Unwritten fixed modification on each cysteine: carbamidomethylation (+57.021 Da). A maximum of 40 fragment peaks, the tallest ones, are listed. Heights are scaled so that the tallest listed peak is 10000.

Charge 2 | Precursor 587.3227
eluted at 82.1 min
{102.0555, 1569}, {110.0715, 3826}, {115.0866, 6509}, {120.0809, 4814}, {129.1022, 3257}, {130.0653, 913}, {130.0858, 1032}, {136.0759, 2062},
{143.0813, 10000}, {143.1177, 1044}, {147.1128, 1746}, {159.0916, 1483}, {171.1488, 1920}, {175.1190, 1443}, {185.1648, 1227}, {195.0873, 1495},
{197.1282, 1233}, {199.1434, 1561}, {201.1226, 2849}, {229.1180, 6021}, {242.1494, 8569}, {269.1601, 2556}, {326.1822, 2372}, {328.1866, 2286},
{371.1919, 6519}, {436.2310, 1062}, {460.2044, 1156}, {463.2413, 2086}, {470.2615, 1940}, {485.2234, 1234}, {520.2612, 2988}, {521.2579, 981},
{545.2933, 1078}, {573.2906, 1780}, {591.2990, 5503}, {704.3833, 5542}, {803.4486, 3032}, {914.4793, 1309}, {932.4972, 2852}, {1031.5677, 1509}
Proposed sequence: (carb)-VVEVLAGHGHL
Estimated confidence: 99%
Mods: carbamylation on the N-terminus
Calculated mass: 1172.6302 Da
Intensity explained: 72%
Protein match: Fatty acid synthase (FASN, P49327)
Location: 1242-1252
Order not shown by the fragments: H10-L11
Peak annotations:
- y2, 269.1601
- y3, 326.1822
- y4, 463.2413
- y5, 520.2612
- y6, 591.2990
- y7, 704.3833
- y8, 803.4486
- y9, 932.4972
- y10, 1031.5677
- b1, 143.0813
- b2, 242.1494
- b3, 371.1919
- b4, 470.2615
- y9-18, 914.4793
- a1, 115.0866
- int. GH, 195.0873
- int. VE-28, 201.1226
- int. VE, 229.1180
- int. VEV, 328.1866
- imm(E), 102.0555
- imm(H), 110.0715

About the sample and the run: This one is from Homo sapiens. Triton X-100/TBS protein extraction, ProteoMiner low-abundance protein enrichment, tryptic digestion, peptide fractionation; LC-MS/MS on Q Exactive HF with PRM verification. Sample details: material: liver tissue; method: LC-MS/MS, Q Exactive HF. Which fragmentation method? HCD.